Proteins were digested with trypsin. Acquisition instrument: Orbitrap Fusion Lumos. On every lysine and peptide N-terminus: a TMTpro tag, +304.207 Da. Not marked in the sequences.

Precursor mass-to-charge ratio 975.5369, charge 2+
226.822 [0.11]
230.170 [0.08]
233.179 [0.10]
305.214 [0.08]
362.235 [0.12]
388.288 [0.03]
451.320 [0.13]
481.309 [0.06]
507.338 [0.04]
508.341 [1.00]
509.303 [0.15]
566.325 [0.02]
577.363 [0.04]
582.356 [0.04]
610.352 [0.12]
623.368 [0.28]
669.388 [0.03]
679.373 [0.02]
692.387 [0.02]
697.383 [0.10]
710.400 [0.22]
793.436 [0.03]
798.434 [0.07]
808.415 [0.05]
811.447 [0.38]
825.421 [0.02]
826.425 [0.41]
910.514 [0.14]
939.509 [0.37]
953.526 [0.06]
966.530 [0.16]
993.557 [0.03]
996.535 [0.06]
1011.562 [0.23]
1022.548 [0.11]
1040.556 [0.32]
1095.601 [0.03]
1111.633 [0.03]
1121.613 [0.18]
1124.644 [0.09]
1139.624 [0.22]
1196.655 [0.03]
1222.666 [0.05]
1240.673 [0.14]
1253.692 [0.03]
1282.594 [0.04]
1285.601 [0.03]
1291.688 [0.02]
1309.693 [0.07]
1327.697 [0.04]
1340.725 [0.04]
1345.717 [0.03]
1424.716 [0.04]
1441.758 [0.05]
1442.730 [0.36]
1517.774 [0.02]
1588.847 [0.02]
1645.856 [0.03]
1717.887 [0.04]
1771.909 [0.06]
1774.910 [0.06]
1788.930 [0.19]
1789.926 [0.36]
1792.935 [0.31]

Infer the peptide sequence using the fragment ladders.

The precursor sits at m/z 975.5369 with charge 2+, so the neutral mass is 1949.059 Da.

Beginning at water plus a proton (19.018), read the y ions from the C-terminus:
y1 451.320: +432.302 = K(+304.21)
y2 508.341: +57.021 = G
y3 623.368: +115.027 = maybe D
y4 710.400: +87.032 = S
y5 811.447: +101.047 = T
y6 910.514: +99.067 = V
y7 1011.562: +101.048 = T
y8 1124.644: +113.082 = L/I
y9 1253.692: +129.048 = E
y10 1340.725: +87.033 = S
y11 1441.758: +101.033 = T
Beyond the last y ion, up to the whole peptide (MH+): 508.31 = a gap consistent with F + G, after taking off the terminal +304.21

b ladder as read from the N-terminus, with a proton (1.007) as the base:
b1 362.235: +361.228 = G with the terminal +304.21
b2 509.303: +147.068 = F
b3 610.352: +101.049 = T
b4 697.383: +87.031 = S
b5 826.425: +129.042 = E
b6 939.509: +113.084 = L/I
b7 1040.556: +101.047 = T
b8 1139.624: +99.068 = V
b9 1240.673: +101.049 = T
b10 1327.697: +87.024 = S
b11 1442.730: +115.033 = maybe D
Subtract the last b ion from the whole peptide (MH+, less water): 489.33 = a gap consistent with G + K(+304.21)

Sequence with mass gaps: GFTSELTVTS<gap 115.033>GK. Any L could be I.

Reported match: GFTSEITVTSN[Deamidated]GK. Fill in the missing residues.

115.033 = N[Deamidated] (calculated 115.027)
Peptide mass: 1949.060 Da (calculated).

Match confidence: high, 99%
Interpreted peaks: {"cleaved tag": 305.214, "b1": 362.235, "y1": 451.320, "a2": 481.309, "y2": 508.341, "b2": 509.303, "a3": 582.356, "b3": 610.352, "y3": 623.368, "a4": 669.388, "b4-H2O": 679.373, "y4-H2O": 692.387, "b4": 697.383, "y4": 710.400, "y5-H2O": 793.436, "a5": 798.434, "b5-H2O": 808.415, "y5": 811.447, "b5": 826.425, "y6": 910.514, "b6": 939.509, "p-H2O 2+": 966.530, "y7-H2O": 993.557, "y7": 1011.562, "b7-H2O": 1022.548, "b7": 1040.556, "a8": 1111.633, "b8-H2O": 1121.613, "y8": 1124.644, "b8": 1139.624, "b9-H2O": 1222.666, "b9": 1240.673, "y9": 1253.692, "b10-H2O": 1309.693, "b10": 1327.697, "y10": 1340.725, "b11-H2O": 1424.716, "y11": 1441.758, "b11": 1442.730, "y12": 1588.847}